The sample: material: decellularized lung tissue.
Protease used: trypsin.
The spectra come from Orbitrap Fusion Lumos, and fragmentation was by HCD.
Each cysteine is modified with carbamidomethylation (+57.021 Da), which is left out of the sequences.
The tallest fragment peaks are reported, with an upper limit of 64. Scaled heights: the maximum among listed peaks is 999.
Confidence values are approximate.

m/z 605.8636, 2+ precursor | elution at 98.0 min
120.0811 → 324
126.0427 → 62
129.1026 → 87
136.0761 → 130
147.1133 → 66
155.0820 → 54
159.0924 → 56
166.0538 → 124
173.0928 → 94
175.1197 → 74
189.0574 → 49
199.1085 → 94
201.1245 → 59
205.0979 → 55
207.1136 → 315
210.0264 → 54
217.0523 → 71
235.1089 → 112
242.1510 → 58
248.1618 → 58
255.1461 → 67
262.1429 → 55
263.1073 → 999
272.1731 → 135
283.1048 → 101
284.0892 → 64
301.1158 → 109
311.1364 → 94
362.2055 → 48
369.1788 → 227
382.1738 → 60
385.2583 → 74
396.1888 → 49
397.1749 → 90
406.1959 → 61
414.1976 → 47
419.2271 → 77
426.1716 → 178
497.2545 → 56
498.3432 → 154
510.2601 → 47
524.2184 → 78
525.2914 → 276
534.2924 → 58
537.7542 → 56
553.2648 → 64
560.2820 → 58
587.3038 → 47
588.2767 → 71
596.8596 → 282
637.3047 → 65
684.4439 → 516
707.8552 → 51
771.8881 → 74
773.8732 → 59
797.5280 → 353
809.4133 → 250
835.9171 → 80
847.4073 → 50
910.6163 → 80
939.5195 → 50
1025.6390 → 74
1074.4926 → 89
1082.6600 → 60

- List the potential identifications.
  QGDILSVIIPR
How sure: 99%

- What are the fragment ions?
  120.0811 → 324 [unknown]
126.0427 → 62 [unknown]
129.1026 → 87 [unknown]
136.0761 → 130 [unknown]
147.1133 → 66 [unknown]
155.0820 → 54 [unknown]
159.0924 → 56 [unknown]
166.0538 → 124 [unknown]
173.0928 → 94 [unknown]
175.1197 → 74 [y1]
189.0574 → 49 [unknown]
199.1085 → 94 [unknown]
201.1245 → 59 [unknown]
205.0979 → 55 [unknown]
207.1136 → 315 [unknown]
210.0264 → 54 [unknown]
217.0523 → 71 [unknown]
235.1089 → 112 [unknown]
242.1510 → 58 [unknown]
248.1618 → 58 [unknown]
255.1461 → 67 [y2-NH3]
262.1429 → 55 [unknown]
263.1073 → 999 [unknown]
272.1731 → 135 [y2]
283.1048 → 101 [b3-H2O]
284.0892 → 64 [b3-NH3]
301.1158 → 109 [b3]
311.1364 → 94 [unknown]
362.2055 → 48 [unknown]
369.1788 → 227 [unknown]
382.1738 → 60 [unknown]
385.2583 → 74 [y3]
396.1888 → 49 [b4-H2O]
397.1749 → 90 [b4-NH3]
406.1959 → 61 [unknown]
414.1976 → 47 [b4]
419.2271 → 77 [unknown]
426.1716 → 178 [unknown]
497.2545 → 56 [unknown]
498.3432 → 154 [y4]
510.2601 → 47 [b5-NH3]
524.2184 → 78 [unknown]
525.2914 → 276 [unknown]
534.2924 → 58 [unknown]
537.7542 → 56 [unknown]
553.2648 → 64 [unknown]
560.2820 → 58 [unknown]
587.3038 → 47 [unknown]
588.2767 → 71 [unknown]
596.8596 → 282 [prec-H2O^2]
637.3047 → 65 [unknown]
684.4439 → 516 [y6]
707.8552 → 51 [unknown]
771.8881 → 74 [unknown]
773.8732 → 59 [unknown]
797.5280 → 353 [y7]
809.4133 → 250 [unknown]
835.9171 → 80 [unknown]
847.4073 → 50 [unknown]
910.6163 → 80 [y8]
939.5195 → 50 [unknown]
1025.6390 → 74 [y9]
1074.4926 → 89 [unknown]
1082.6600 → 60 [y10]

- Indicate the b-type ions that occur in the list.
  b3 and b4.